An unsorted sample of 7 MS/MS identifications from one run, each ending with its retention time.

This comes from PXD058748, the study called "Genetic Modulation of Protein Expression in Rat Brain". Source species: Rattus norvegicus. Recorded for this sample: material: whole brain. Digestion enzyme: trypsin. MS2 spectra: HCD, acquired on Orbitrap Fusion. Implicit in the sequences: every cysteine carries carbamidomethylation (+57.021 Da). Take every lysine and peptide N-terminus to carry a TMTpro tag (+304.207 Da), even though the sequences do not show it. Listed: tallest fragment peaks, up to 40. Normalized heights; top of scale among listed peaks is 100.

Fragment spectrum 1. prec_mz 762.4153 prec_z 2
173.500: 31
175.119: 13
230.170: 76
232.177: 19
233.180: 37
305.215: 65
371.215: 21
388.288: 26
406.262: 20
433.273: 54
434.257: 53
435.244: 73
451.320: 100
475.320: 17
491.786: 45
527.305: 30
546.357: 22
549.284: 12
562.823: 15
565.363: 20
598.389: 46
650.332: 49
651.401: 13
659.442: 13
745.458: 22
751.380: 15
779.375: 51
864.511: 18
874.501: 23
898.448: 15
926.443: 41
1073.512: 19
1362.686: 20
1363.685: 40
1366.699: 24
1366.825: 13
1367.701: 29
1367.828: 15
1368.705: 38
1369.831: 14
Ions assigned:
m/z 451.32: y1 +K
m/z 598.39: y2 +F
m/z 745.46: y3 +F
m/z 874.50: y4 +E
m/z 434.26: b1 +E
m/z 650.33: b3 +TD
m/z 779.38: b4 +E
m/z 926.44: b5 +F
m/z 1073.51: b6 +F
m/z 406.26: a1
m/z 751.38: a4
m/z 898.45: a5
m/z 305.22: intact tag
First choice: ETDEFFK 99%
RT (min): 50.1

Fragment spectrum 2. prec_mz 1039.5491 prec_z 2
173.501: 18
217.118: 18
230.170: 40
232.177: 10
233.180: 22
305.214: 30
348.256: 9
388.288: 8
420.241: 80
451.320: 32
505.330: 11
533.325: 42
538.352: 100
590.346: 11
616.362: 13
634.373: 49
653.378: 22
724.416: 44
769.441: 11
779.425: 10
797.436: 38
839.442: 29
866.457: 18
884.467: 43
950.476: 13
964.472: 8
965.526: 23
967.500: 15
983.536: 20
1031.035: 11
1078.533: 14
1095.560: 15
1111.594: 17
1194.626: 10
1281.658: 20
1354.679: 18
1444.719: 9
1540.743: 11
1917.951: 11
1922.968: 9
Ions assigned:
m/z 451.32: y1 +K
m/z 538.35: y2 +S
m/z 653.38: y3 +D
m/z 724.42: y4 +A
m/z 839.44: y5 +D
m/z 967.50: y6 +Q
m/z 1095.56: y7 +Q
m/z 1194.63: y8 +V
m/z 1281.66: y9 +S
m/z 1444.72: y10 +Y
m/z 420.24: b1 +D
m/z 533.33: b2 +L
m/z 634.37: b3 +T
m/z 797.44: b4 +Y
m/z 884.47: b5 +S
m/z 983.54: b6 +V
m/z 1111.59: b7 +Q
m/z 1354.68: b9 +QD
m/z 1540.74: b11 +AD
m/z 950.48: y6-NH3
m/z 1078.53: y7-NH3
m/z 616.36: b3-H2O
m/z 779.43: b4-H2O
m/z 866.46: b5-H2O
m/z 965.53: b6-H2O
m/z 505.33: a2
m/z 769.44: a4
m/z 1031.04: parent-NH3++
m/z 305.21: intact tag
First choice: DLTYSVQQDADSK 99%
RT (min): 41.7

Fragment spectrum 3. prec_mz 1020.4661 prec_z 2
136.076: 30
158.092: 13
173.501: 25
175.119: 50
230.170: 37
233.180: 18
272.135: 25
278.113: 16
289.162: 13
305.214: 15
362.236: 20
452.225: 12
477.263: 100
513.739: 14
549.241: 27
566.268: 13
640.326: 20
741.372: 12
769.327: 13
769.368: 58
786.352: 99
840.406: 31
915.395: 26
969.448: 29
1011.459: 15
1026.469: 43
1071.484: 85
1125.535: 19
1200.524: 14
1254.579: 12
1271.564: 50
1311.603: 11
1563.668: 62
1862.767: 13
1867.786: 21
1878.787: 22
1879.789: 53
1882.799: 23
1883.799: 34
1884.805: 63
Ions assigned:
m/z 175.12: y1 +R
m/z 289.16: y2 +N
m/z 452.23: y3 +Y
m/z 566.27: y4 +N
m/z 786.35: y6 +GY
m/z 915.40: y7 +E
m/z 1071.48: y9 +GV
m/z 1200.52: y10 +E
m/z 1271.56: y11 +A
m/z 1563.67: y13 +YE
m/z 362.24: b1 +G
m/z 477.26: b2 +D
m/z 640.33: b3 +Y
m/z 769.37: b4 +E
m/z 840.41: b5 +A
m/z 969.45: b6 +E
m/z 1026.47: b7 +G
m/z 1125.54: b8 +V
m/z 1254.58: b9 +E
m/z 1311.60: b10 +G
m/z 158.09: y1-NH3
m/z 272.14: y2-NH3
m/z 549.24: y4-NH3
m/z 769.33: y6-NH3
m/z 741.37: a4
m/z 1011.46: parent-H2O++
m/z 278.11: int YN
m/z 136.08: immonium Y
m/z 305.21: intact tag
First choice: GDYEAEGVEGYNYNR 99%
RT (min): 30.8

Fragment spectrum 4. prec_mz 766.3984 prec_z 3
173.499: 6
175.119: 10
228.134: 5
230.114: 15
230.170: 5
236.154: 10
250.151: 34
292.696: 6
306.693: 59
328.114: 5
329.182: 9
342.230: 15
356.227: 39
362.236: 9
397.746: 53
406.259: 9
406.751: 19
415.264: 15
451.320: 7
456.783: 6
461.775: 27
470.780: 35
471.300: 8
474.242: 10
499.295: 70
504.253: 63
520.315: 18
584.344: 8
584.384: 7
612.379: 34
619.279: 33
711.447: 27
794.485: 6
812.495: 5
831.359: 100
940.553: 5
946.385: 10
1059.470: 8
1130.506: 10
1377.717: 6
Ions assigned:
m/z 175.12: y1 +R
m/z 504.25: y5
m/z 619.28: y6 +D
m/z 831.36: y8 +PD
m/z 946.39: y9 +D
m/z 1059.47: y10 +L
m/z 1130.51: y11 +A
m/z 362.24: b1 +G
m/z 499.30: b2 +H
m/z 250.15: b2++
m/z 612.38: b3 +L
m/z 306.69: b3++
m/z 711.45: b4 +V
m/z 356.23: b4++
m/z 812.50: b5 +T
m/z 406.75: b5++
m/z 940.55: b6 +Q
m/z 470.78: b6++
m/z 520.32: b7++ +V
m/z 584.34: b8++ +Q
m/z 794.49: b5-H2O
m/z 397.75: b5-H2O++
m/z 461.78: b6-H2O++
m/z 471.30: a2
m/z 584.38: a3
m/z 228.13: int QV
m/z 230.11: int TQ
m/z 328.11: int DPD
m/z 329.18: int VTQ
First choice: GHLVTQVQALDPDDGANSR 99%
RT (min): 42.0

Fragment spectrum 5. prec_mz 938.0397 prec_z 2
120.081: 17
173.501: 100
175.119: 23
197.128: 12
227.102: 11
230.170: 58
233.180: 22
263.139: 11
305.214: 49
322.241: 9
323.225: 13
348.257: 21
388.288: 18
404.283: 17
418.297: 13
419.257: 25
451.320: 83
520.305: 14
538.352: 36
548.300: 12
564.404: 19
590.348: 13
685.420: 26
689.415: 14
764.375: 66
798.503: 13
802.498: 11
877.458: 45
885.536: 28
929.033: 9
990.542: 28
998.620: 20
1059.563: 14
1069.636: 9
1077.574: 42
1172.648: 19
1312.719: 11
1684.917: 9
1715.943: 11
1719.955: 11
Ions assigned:
m/z 451.32: y1 +K
m/z 538.35: y2 +S
m/z 685.42: y3 +F
m/z 798.50: y4 +L
m/z 885.54: y5 +S
m/z 998.62: y6 +L
m/z 419.26: b1 +N
m/z 548.30: b2 +E
m/z 764.38: b4 +SE
m/z 877.46: b5 +I
m/z 990.54: b6 +L
m/z 1077.57: b7 +S
m/z 1059.56: b7-H2O
m/z 1172.65: b8-H2O
m/z 520.31: a2
m/z 929.03: parent-H2O++
m/z 120.08: immonium F
m/z 305.21: intact tag
First choice: NESEILSLFSK 99%
RT (min): 92.2

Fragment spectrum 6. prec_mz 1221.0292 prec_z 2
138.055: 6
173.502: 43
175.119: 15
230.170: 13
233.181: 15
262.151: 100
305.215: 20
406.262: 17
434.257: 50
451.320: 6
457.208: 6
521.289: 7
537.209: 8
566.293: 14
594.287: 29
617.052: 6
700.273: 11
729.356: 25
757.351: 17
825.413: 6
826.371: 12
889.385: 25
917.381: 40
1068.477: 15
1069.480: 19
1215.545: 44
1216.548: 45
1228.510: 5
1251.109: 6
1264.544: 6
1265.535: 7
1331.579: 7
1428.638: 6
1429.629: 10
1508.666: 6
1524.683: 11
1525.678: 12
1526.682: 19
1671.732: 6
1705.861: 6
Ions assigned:
m/z 175.12: y1 +R
m/z 262.15: y2 +S
m/z 537.21: y4 +CD
m/z 700.27: y5 +Y
m/z 1068.48: y9
m/z 1215.55: y10 +F
m/z 1524.68: y13 +PPD
m/z 434.26: b1 +E
m/z 594.29: b2 +C
m/z 757.35: b3 +Y
m/z 917.38: b4 +C
m/z 406.26: a1
m/z 566.29: a2
m/z 729.36: a3
m/z 889.39: a4
m/z 457.21: int PPDF
m/z 305.22: intact tag
m/z 1069.48: y9 iso1
m/z 1216.55: y10 iso1
m/z 1525.68: y13 iso1
m/z 1526.68: y13 iso2
First choice: ECYCPPDFPSALYCDSR 99%
RT (min): 66.6

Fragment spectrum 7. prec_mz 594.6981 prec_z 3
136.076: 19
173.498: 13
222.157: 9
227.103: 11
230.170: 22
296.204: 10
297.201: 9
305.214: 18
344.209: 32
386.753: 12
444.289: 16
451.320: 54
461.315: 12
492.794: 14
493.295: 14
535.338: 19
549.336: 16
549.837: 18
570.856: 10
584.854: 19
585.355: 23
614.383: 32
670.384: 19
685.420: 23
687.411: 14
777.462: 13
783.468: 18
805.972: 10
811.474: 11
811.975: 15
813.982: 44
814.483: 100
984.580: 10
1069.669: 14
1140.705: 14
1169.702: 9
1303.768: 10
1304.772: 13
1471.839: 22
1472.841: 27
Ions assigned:
m/z 451.32: y1 +K
m/z 614.38: y2 +Y
m/z 685.42: y3 +A
m/z 461.32: b1 +R
m/z 687.41: b3 +PE
m/z 344.21: b3++
m/z 984.58: b6 +LPS
m/z 492.79: b6++
m/z 549.34: b7++ +L
m/z 584.85: b8++ +A
m/z 1303.77: y9-H2O
m/z 670.38: b3-NH3
m/z 783.47: b4-NH3
m/z 136.08: immonium Y
m/z 305.21: intact tag
m/z 493.30: b6++ iso1
m/z 549.84: b7++ iso1
m/z 585.36: b8++ iso1
m/z 1304.77: y9-H2O iso1
First choice: RPELPSLAYK 99%
RT (min): 52.1